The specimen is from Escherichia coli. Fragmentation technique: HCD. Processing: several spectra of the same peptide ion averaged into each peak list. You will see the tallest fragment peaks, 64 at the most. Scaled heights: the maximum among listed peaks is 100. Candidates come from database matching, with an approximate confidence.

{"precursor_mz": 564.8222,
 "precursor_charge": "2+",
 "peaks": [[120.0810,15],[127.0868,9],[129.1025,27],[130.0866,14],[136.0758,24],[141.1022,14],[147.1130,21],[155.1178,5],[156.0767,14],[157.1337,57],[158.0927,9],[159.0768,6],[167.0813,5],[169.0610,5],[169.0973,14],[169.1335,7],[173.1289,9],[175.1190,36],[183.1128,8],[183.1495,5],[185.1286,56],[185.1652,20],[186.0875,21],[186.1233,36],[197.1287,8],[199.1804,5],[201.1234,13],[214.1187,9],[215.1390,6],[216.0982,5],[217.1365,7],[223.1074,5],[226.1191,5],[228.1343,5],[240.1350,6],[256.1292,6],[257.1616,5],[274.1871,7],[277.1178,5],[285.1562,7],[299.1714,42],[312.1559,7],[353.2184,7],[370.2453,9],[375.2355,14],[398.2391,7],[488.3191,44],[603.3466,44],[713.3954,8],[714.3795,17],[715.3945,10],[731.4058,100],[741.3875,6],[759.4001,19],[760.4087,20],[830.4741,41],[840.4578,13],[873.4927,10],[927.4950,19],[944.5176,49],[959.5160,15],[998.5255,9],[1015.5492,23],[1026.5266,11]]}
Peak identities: y6 = 731.4058, a2 = 157.1337, b2 = 185.1286, y8 = 944.5176, y5 = 603.3466, y4 = 488.3191, b3 = 299.1714, y7 = 830.4741, int. NV-CO = 186.1233, y1 = 175.1190, y9 = 1015.5492, int. AN = 186.0875, y8-NH3 = 927.4950, y6-NH3 = 714.3795, y3 = 375.2355, int. TV = 201.1234, y6-NH3+i = 715.3945, y1-NH3 = 158.0927, y9-NH3 = 998.5255, int. NV = 214.1187, a4 = 370.2453, int. TV-CO = 173.1289, int. LT-H2O = 197.1287, y6-H2O = 713.3954, int. TV-H2O = 183.1128, b4 = 398.2391, int. ANV = 285.1562, y2 = 274.1871, int. LT = 215.1390, y2-NH3 = 257.1616, int. VQ = 228.1343
Sequences that fit:
- LANVQDLTVR | firm, 99%
Modified residues: none
Molecular formula: C48H85N15O16
Matched intensity: 67%
Source protein: Ribose import binding protein RbsB (rbsB, P02925)
Order not shown by the fragments: none